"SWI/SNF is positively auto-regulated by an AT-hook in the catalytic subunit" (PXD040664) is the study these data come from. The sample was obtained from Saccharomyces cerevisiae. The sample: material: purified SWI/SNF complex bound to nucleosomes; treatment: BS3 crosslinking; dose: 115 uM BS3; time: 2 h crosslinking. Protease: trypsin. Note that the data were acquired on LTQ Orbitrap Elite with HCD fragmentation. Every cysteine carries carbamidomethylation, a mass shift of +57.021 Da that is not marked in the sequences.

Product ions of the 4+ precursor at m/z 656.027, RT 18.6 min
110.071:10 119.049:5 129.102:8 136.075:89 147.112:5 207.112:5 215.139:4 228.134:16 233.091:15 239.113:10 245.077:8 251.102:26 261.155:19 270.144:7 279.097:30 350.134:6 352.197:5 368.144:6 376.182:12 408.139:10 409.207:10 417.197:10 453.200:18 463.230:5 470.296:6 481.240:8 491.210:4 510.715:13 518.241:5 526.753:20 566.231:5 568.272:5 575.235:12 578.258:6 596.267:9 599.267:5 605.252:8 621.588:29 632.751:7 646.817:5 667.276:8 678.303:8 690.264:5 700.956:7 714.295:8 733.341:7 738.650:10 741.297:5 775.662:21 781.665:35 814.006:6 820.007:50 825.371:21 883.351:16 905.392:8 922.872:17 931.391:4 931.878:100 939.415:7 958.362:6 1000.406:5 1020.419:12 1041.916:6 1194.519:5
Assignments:
147.112  y1 +K
261.155  y3 +GG
376.182  y4 +N[Deamidated]
491.210  y5 +D
605.252  y6 +N
733.341  y7 +K
905.392  y9 +GD
453.200  y9++
1020.419  y10 +N[Deamidated]
510.715  y10++
575.235  y11++ +E
632.751  y12++ +D
690.264  y13++ +D
883.351  y17++
931.878  y18++ +P
621.588  y18+++
1000.406  y19++ +H
667.276  y19+++
700.956  y20+++ +T
738.650  y21+++ +I
781.665  y22+++ +E
820.007  y23+++ +D
279.097  b2 +YD
408.139  b3 +E
129.102  y1-H2O
566.231  y11-H2O++
922.872  y18-H2O++
1041.916  y20-H2O++
251.102  a2
215.139  internal-IT
239.113  internal-TH
245.077  internal-DE
352.197  internal-ITH
481.240  internal-EITH
599.267  internal-PPSTTD
110.071  immonium H
136.075  immonium Y
Possible sequences:
#1 YDEITHPPSTTDDEN[Deamidated]GDKNDN[Deamidated]GGK (almost certain, 99%)
Formula: C106H157N29O49
Calculated mass: 2620.0685 Da
Intensity explained: 73%
Bonds covered: 18 of 23
Protein: SWI/SNF complex subunit SWI3 (SWI3, P32591)
Location: 464-487
Protein's organism: Saccharomyces cerevisiae